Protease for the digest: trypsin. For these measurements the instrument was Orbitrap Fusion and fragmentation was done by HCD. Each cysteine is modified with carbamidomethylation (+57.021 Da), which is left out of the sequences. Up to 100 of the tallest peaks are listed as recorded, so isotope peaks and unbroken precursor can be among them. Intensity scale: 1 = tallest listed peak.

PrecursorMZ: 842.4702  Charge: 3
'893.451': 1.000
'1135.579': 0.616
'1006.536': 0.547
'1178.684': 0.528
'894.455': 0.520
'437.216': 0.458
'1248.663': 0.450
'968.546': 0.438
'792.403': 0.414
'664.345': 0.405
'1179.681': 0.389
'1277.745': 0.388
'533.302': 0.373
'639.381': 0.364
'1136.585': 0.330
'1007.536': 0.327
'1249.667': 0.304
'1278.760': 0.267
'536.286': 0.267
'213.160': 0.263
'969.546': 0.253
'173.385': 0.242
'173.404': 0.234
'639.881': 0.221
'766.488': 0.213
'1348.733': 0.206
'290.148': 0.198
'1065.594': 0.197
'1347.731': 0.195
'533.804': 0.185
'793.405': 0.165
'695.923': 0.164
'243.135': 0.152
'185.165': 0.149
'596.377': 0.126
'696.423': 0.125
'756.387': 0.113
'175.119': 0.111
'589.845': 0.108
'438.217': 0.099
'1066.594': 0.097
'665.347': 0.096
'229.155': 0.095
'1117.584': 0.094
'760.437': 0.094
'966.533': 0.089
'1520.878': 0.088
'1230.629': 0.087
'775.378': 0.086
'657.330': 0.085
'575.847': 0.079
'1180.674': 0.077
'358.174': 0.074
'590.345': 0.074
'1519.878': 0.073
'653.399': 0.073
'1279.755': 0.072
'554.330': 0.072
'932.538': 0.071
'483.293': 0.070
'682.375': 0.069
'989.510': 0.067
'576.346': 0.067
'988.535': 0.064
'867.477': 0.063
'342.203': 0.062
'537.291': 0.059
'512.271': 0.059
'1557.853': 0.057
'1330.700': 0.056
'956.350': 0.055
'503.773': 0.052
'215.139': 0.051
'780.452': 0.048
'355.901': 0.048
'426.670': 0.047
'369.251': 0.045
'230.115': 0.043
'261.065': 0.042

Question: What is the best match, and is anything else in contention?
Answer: {"IVVGGGLGLSDPIVLELTQQVFDR": 0.99}

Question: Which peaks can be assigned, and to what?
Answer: y_1 (175.12), a_2 (185.17), b_2 (213.16), int(LT) (215.14), int(TQ) (230.12), int(LE) (243.14), y_2 (290.15), int(VLE) (342.20), int(TQQ) (358.17), b_4 (369.25), y_3 (437.22), y_3 13C (438.22), b_6 (483.29), y_8^2 (503.77), y_4 (536.29), y_4 13C (537.29), b_7 (596.38), b_8 (653.40), y_5 (664.35), y_5 13C (665.35), b_9 (766.49), y_6-17 (775.38), y_6 (792.40), y_6 13C (793.41), y_7 (893.45), y_7 13C (894.46), b_11 (968.55), b_11 13C (969.55), y_8-18 (988.54), y_8-17 (989.51), y_8 (1006.54), y_8 13C (1007.54), b_12 (1065.59), b_12 13C (1066.59), y_9 (1135.58), y_9 13C (1136.59), b_13 (1178.68), b_13 13C (1179.68), y_10 (1248.66), y_10 13C (1249.67), b_14 (1277.75), y_11-17 (1330.70), y_11 (1347.73), y_11 13C (1348.73), b_16 (1519.88), b_16 13C (1520.88), y_13 (1557.85)